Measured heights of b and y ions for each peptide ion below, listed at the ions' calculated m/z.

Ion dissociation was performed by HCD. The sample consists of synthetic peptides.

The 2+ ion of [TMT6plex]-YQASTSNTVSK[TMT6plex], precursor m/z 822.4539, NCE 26
376.276	54	y1
393.234	96	b1
463.308	100	y2
521.292	79	b2
562.376	33	y3
592.329	67	b3
663.424	25	y4
679.361	38	b4
777.467	33	y5
780.409	42	b5
864.499	38	y6
867.441	25	b6
965.547	50	y7
981.484	25	b7
1052.578	67	y8
1082.532	29	b8
1123.616	75	y9
1181.600	62	b9
1251.674	79	y10
1268.632	25	b10

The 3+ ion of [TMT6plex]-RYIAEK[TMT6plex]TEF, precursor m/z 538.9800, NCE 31
166.086	74	y1
193.639	26	b1^2+
275.171	21	b2^2+
331.713	26	b3^2+
367.232	16	b4^2+
386.271	16	b1
431.753	84	b5^2+
549.335	11	b2
610.382	68	b6^2+
660.906	37	b7^2+
662.419	11	b3
725.427	95	b8^2+
753.434	100	y4
862.498	26	b5
882.477	47	y5
953.514	58	y6
1066.598	21	y7

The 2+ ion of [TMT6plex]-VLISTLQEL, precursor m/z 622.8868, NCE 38
132.102	29	y1
261.145	5	y2
329.239	31	b1
389.203	3	y3
442.323	75	b2
555.407	60	b3
642.439	51	b4
743.486	100	b5
856.570	31	b6
984.629	10	b7
1113.672	2	b8